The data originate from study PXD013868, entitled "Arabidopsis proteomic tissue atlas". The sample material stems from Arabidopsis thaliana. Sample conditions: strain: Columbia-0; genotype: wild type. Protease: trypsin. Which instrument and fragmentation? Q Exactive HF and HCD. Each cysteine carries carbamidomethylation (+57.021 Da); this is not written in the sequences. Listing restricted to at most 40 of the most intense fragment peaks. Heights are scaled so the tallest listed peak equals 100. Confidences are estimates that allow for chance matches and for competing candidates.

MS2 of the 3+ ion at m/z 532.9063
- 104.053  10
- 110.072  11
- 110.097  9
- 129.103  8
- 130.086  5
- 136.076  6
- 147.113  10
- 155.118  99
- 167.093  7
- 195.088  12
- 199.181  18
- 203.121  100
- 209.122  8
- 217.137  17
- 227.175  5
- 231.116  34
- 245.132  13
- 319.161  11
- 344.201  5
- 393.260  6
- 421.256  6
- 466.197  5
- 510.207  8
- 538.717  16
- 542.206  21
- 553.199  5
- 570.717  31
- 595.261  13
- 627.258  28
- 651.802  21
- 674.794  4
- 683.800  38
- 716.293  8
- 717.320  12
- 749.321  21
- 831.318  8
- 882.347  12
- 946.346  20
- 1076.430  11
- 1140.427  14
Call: VMLLGHDDSYM(ox)GDK [99%]
PTMs: oxidation on M11; Formula: C67H105N17O24S2; Calculated mass: 1595.6960 Da; Precursor mass error: +0.7 ppm; Bonds covered: 11 of 13; Neutral mass: 1595.697 Da; Order not shown by the fragments: S9-Y10, G12-D13
Annotation: a2 at 203.121; y12 2+ at 683.800; b2 at 231.116; y10 2+ at 570.717; y11 2+ at 627.258; y9 2+ at 542.206; y12-CH4SO 2+ at 651.802; y13 2+ at 749.321; y8 at 946.346; int(LL-CO) at 199.181; int(ML-CO) at 217.137; y10-CH4SO 2+ at 538.717; y10 at 1140.427; int(ML) at 245.132; y11-CH4SO 2+ at 595.261; y8-CH4SO at 882.347; y13-CH4SO 2+ at 717.320; int(GH) at 195.088; immonium H at 110.072; y3 at 319.161; y10-CH4SO at 1076.430; immonium M at 104.053; y1 at 147.113; y1-H2O at 129.103; y7 at 831.318; y9-CH4SO 2+ at 510.207; y6 at 716.293; int(GH-CO) at 167.093; int(LLGH) at 421.256; immonium Y at 136.076; int(LL) at 227.175; y1-NH3 at 130.086; y4 at 466.197; b3 at 344.201; y12-H2O 2+ at 674.794